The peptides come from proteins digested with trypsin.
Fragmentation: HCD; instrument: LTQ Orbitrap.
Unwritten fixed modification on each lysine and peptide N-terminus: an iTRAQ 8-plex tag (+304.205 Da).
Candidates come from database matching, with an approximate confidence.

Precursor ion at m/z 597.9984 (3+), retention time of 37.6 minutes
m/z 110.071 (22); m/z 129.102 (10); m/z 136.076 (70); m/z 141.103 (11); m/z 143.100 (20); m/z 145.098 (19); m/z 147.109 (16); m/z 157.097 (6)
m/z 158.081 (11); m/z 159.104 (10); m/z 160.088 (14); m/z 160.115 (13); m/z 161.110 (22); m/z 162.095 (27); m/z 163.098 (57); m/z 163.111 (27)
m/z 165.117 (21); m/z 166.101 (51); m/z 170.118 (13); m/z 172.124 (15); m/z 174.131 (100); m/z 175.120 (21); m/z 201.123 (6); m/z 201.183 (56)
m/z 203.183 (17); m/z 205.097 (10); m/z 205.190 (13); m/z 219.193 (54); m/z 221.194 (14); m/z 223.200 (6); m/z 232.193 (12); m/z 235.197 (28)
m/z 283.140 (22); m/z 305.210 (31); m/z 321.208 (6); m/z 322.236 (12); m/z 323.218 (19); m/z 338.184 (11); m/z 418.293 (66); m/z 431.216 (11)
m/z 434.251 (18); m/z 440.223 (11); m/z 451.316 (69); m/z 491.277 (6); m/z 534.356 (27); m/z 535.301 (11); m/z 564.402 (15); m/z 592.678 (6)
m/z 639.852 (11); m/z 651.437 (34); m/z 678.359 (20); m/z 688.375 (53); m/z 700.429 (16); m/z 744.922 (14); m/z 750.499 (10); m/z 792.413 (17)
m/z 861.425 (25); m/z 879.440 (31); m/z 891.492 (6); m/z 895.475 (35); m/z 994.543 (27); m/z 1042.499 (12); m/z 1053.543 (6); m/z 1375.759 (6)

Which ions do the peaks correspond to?
y_1 +K at 451.316 | y_2 +L at 564.402 | y_3 +S at 651.437 | y_4 +V at 750.499 | b_1 +E at 434.251 | b_2 +T at 535.301 | b_3 +E(me) at 678.359 | b_4 +N at 792.413 | b_5 +S at 879.440 | b_6 +Y at 1042.499 | b_5-H2O at 861.425 | immonium Y at 136.076 | tag ion at 305.210

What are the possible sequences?
ETE(me)NSYVSLK 90%

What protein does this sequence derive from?
Pentraxin family member (CRP, C4T8B4), residues 33 to 42.

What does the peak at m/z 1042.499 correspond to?
The peak at m/z 1042.499 is the ion b_6, which here means the first 6 residues (ETENSY), charge 1+.